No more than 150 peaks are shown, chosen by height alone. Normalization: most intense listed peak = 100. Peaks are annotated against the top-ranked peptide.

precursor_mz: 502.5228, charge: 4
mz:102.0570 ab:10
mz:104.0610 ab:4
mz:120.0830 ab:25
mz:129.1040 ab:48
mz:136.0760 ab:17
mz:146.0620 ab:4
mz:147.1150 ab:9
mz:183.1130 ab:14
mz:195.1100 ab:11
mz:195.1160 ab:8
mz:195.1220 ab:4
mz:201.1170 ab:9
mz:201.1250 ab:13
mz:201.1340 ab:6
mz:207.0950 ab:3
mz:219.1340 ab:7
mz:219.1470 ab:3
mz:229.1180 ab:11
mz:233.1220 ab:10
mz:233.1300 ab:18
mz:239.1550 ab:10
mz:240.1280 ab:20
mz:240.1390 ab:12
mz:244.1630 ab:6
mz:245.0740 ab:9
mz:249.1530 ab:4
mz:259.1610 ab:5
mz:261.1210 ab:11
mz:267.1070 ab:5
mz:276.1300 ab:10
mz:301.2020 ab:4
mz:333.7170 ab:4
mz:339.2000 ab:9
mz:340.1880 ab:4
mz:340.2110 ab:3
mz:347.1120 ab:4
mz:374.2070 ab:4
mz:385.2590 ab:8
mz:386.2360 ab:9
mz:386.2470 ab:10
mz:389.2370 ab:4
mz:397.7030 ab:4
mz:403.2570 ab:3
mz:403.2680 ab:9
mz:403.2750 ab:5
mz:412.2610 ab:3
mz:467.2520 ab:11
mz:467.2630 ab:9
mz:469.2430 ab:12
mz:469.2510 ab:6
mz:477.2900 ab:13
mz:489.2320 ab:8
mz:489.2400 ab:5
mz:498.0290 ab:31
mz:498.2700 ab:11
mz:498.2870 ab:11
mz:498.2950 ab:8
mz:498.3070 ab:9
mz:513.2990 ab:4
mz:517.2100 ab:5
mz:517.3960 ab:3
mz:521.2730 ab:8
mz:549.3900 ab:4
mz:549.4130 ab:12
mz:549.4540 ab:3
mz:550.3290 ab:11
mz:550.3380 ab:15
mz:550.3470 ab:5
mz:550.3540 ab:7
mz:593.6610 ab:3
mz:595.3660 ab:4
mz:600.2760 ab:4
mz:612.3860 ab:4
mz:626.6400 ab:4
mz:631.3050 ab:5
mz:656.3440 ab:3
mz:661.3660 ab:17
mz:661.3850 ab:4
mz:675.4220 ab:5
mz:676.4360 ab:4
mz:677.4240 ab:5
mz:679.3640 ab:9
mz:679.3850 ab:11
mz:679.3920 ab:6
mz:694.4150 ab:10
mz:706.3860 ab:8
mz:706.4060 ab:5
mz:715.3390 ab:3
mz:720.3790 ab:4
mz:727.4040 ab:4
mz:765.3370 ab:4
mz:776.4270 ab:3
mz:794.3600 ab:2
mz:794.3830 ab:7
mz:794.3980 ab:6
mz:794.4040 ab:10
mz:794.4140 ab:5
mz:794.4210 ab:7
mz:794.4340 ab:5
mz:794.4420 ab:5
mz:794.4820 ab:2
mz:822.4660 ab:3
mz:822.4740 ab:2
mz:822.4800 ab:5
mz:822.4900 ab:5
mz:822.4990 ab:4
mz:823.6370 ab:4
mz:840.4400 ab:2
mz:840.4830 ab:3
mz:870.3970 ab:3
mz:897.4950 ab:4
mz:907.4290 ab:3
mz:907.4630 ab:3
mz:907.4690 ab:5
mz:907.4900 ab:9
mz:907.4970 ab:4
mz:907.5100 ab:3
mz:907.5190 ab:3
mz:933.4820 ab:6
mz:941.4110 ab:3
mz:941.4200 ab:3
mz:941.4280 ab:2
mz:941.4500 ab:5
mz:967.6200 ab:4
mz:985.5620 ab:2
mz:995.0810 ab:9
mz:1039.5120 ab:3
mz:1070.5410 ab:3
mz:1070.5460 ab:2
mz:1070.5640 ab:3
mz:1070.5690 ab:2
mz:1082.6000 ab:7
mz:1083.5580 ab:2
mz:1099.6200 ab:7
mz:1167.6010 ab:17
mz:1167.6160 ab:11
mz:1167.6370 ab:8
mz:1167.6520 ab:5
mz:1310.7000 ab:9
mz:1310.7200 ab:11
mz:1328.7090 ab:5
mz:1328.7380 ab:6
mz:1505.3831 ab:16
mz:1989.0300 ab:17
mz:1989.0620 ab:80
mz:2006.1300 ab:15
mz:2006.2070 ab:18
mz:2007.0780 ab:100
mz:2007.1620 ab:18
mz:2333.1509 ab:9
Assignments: 147.1150 y1 +K | 403.2680 y3 +QK | 550.3380 y4 +F | 679.3850 y5 +E | 340.1880 y5(2+) | 794.4040 y6 +D | 397.7030 y6(2+) | 907.4900 y7 +L | 1070.5460 y8 +Y | 1167.6010 y9 +P | 593.6610 y14(3+) | 229.1180 b2 +EV | 840.4830 b7 | 1328.7090 b11 | 129.1040 y1-18 | 385.2590 y3-18 | 386.2360 y3-17 | 661.3660 y5-18 | 339.2000 b3-18 | 467.2630 b4-18 | 595.3660 b5-18 | 694.4150 b6-18 | 822.4800 b7-18 | 1082.6000 b9-18 | 1310.7200 b11-18 | 656.3440 b11-17(2+) | 720.3790 b12-18(2+) | 102.0570 a1 | 201.1250 a2 | 498.0290 p-18(4+) | 498.2700 p-17(4+) | 374.2070 internal PYL | 489.2320 internal PYLD | 120.0830 imm F | 136.0760 imm Y
Proposed peptide: EVKQKVQPYLDEFQKK, probability 99%
Modified residues: none | Cleavages seen: 9 of 15 | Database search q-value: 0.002 | Source protein: Apolipoprotein A-I (APOA1, P15497)

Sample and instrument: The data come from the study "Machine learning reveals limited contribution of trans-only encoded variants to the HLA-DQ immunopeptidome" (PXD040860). In terms of species, the sample is from Homo sapiens. Experimental condition: run type: fraction series; strain: IHW09004; material: HLA-homozygous B lymphoblastoid cells; medium: RPMI with 15% fetal bovine serum and sodium pyruvate; extract: HLA-DQ-bound peptides (SPVL3 antibody affinity eluate); fraction: RP-HPLC fraction 19. Undigested sample; no protease applied. Instrument: TripleTOF 5600.